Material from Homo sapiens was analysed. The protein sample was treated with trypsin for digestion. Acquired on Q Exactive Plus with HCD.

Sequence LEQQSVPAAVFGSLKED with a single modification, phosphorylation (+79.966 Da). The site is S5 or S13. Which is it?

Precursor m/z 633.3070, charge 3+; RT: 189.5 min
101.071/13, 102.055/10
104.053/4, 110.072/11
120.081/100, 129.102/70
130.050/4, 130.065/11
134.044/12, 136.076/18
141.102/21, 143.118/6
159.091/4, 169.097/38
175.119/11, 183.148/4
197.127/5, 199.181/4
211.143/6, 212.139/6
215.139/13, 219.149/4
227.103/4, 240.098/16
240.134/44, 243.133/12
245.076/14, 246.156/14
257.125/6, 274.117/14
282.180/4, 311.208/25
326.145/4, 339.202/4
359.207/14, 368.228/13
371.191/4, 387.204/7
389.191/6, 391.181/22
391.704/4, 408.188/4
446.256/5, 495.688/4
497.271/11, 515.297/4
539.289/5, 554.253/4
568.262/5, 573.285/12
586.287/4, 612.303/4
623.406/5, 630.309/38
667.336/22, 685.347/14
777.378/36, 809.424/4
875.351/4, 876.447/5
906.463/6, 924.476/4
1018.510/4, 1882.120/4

Ion(s) b6 at 685.347, y7 at 875.351 and b9 at 924.476: match for S13, no match for S5. Answer: S13 (LEQQSVPAAVFGS(ph)LKED).

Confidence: strong, 90%
Peaks accounted for: {"101.071": "imm(Q)", "102.055": "imm(E)", "120.081": "imm(F)", "134.044": "y1", "141.102": "internal PA-CO", "169.097": "internal PA", "197.127": "internal VP", "215.139": "a2", "240.134": "internal PAA", "243.133": "b2", "245.076": "y2-H2O", "257.125": "internal QQ", "339.202": "internal VPAA", "371.191": "b3", "389.191": "y7-H3PO4²⁺", "391.181": "y3", "573.285": "y5-H3PO4", "586.287": "b5", "630.309": "y6-H3PO4", "667.336": "b6-H2O", "685.347": "b6", "777.378": "y7-H3PO4", "875.351": "y7", "876.447": "y8-H3PO4", "906.463": "b9-H2O", "924.476": "b9", "1018.510": "y10-H3PO4"}